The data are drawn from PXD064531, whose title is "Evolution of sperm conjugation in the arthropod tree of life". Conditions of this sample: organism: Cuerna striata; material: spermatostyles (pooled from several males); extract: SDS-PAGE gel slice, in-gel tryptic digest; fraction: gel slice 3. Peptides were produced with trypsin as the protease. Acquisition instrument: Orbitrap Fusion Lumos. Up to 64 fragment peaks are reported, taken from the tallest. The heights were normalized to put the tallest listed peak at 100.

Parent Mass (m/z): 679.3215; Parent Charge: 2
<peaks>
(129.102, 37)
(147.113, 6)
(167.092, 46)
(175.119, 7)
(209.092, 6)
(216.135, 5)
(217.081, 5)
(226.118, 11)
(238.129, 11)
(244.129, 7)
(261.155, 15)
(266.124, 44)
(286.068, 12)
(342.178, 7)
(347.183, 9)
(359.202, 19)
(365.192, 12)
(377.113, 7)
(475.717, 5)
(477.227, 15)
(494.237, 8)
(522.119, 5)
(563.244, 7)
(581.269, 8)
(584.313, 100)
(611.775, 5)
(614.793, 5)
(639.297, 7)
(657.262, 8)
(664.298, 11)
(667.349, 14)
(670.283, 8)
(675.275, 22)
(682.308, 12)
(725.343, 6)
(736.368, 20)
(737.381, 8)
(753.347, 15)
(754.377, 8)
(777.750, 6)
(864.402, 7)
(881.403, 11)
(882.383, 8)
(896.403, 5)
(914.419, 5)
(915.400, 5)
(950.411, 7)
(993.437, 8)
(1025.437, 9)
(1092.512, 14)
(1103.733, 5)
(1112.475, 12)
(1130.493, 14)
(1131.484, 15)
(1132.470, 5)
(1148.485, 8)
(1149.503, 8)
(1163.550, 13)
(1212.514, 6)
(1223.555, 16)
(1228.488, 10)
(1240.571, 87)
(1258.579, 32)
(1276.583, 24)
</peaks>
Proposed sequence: H(+57.02)AVESTAQSENK
Estimated confidence: 80%
Next best: (+57.02)-HAVESTAQSENK - 10%
Same sequence; the site is what is uncertain.
Observed mass: 1356.628 Da
Fragment annotation, taking the likeliest candidate:
<peaks>
(129.102, 37) y1-H2O
(147.113, 6) y1
(167.092, 46) a1
(175.119, 7) ?
(209.092, 6) ?
(216.135, 5) ?
(217.081, 5) ?
(226.118, 11) ?
(238.129, 11) a2
(244.129, 7) y2-NH3
(261.155, 15) y2
(266.124, 44) b2
(286.068, 12) ?
(342.178, 7) ?
(347.183, 9) b3-H2O
(359.202, 19) ?
(365.192, 12) b3
(377.113, 7) ?
(475.717, 5) b9-H2O++
(477.227, 15) y4
(494.237, 8) b4
(522.119, 5) ?
(563.244, 7) ?
(581.269, 8) b5
(584.313, 100) ?
(611.775, 5) ?
(614.793, 5) ?
(639.297, 7) ?
(657.262, 8) ?
(664.298, 11) b6-H2O
(667.349, 14) ?
(670.283, 8) ?
(675.275, 22) ?
(682.308, 12) b6
(725.343, 6) ?
(736.368, 20) ?
(737.381, 8) ?
(753.347, 15) b7
(754.377, 8) ?
(777.750, 6) ?
(864.402, 7) y8
(881.403, 11) b8
(882.383, 8) ?
(896.403, 5) ?
(914.419, 5) ?
(915.400, 5) ?
(950.411, 7) ?
(993.437, 8) y9
(1025.437, 9) ?
(1092.512, 14) y10
(1103.733, 5) ?
(1112.475, 12) ?
(1130.493, 14) ?
(1131.484, 15) ?
(1132.470, 5) ?
(1148.485, 8) ?
(1149.503, 8) ?
(1163.550, 13) y11
(1212.514, 6) ?
(1223.555, 16) ?
(1228.488, 10) ?
(1240.571, 87) ?
(1258.579, 32) ?
(1276.583, 24) ?
</peaks>